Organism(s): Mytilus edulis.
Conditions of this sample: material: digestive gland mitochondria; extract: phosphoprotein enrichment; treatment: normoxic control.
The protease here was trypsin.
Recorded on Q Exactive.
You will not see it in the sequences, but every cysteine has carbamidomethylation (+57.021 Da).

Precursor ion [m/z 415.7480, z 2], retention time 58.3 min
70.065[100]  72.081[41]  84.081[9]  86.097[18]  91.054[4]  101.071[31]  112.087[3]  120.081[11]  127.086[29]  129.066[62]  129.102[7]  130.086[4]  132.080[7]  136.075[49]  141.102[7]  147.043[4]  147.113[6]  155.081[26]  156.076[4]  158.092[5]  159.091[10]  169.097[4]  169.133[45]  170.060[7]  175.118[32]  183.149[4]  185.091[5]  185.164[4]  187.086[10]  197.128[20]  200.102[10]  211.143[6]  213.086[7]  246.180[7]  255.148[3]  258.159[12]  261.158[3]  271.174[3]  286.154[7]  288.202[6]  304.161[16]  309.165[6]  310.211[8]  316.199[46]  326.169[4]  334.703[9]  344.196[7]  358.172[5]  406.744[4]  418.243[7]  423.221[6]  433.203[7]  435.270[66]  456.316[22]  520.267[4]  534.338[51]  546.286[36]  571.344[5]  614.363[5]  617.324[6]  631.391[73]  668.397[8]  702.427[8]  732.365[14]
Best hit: GAAPVFLR (99%)
Modified residues: none
Chemical formula: C39H63N11O9
Calculated mass: 829.4810 Da
Mass error: +0.5 ppm
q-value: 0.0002
Peak assignments:
70.065[100][imm. P]  72.081[41][imm. V]  84.081[9][?]  86.097[18][imm. L/I]  91.054[4][?]  101.071[31][a2]  112.087[3][imm. R-NH3]  120.081[11][imm. F]  127.086[29][?]  129.066[62][b2]  129.102[7][?]  130.086[4][?]  132.080[7][?]  136.075[49][?]  141.102[7][internal AP-CO]  147.043[4][?]  147.113[6][?]  155.081[26][?]  156.076[4][?]  158.092[5][y1-NH3]  159.091[10][?]  169.097[4][internal AP]  169.133[45][internal PV-CO]  170.060[7][?]  175.118[32][y1]  183.149[4][?]  185.091[5][?]  185.164[4][?]  187.086[10][?]  197.128[20][internal PV]  200.102[10][b3]  211.143[6][?]  213.086[7][?]  246.180[7][?]  255.148[3][?]  258.159[12][?]  261.158[3][internal FL]  271.174[3][y2-NH3]  286.154[7][?]  288.202[6][y2]  304.161[16][?]  309.165[6][?]  310.211[8][?]  316.199[46][y5++]  326.169[4][?]  334.703[9][?]  344.196[7][internal PVF]  358.172[5][?]  406.744[4][precursor-H2O++]  418.243[7][y3-NH3]  423.221[6][?]  433.203[7][?]  435.270[66][y3]  456.316[22][?]  520.267[4][?]  534.338[51][y4]  546.286[36][?]  571.344[5][?]  614.363[5][y5-NH3]  617.324[6][?]  631.391[73][y5]  668.397[8][?]  702.427[8][y6]  732.365[14][?]